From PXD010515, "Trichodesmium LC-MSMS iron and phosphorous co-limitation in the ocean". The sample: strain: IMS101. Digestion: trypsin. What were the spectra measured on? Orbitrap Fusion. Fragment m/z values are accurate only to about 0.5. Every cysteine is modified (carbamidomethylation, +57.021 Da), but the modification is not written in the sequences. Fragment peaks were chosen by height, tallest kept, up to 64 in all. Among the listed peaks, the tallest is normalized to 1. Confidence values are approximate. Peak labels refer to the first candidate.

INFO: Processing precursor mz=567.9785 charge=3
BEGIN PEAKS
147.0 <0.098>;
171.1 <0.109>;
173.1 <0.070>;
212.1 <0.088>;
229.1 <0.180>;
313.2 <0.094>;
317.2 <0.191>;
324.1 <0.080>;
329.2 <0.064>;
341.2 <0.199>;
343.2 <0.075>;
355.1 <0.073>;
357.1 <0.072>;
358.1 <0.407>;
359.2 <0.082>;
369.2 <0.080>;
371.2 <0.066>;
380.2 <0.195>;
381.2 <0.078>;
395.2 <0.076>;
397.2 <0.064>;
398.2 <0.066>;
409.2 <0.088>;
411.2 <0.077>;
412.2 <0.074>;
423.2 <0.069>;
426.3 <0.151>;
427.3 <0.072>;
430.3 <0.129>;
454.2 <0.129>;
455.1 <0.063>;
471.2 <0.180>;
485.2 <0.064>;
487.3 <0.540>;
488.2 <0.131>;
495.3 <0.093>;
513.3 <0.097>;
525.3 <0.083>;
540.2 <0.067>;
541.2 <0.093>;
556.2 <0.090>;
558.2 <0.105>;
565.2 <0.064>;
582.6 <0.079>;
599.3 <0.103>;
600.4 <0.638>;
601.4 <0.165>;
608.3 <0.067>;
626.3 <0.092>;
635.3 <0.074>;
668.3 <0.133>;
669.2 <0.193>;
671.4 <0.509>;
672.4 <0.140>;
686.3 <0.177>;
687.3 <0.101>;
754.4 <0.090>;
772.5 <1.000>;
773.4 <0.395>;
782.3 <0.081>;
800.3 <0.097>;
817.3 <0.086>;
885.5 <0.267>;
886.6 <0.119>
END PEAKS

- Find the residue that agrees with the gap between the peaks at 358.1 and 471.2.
  Taking the difference yields 113.1, in agreement with leucine or isoleucine (L/I), residue mass 113.1.

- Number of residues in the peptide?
  Its length is 16 residues.

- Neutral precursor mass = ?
  1700.914 Da, calculated as (m/z − 1.00728) × 3.

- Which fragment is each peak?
  147.0	y1
317.2	y3
430.3	y4
487.3	y5
600.4	y6
671.4	y7
772.5	y8
885.5	y9
229.1	b2
358.1	b3
471.2	b4
686.3	b6
817.3	b7
454.2	b4-NH3
668.3	b6-H2O
669.2	b6-NH3
800.3	b7-NH3
599.3	b5 or b11-H2O 2+
359.2	b3 iso1
488.2	y5 iso1
601.4	y6 iso1
672.4	y7 iso1
687.3	b6 iso1
773.4	y8 iso1
886.6	y9 iso1

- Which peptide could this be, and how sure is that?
  * NNEIQSMITALGLGIK (prob. 99%)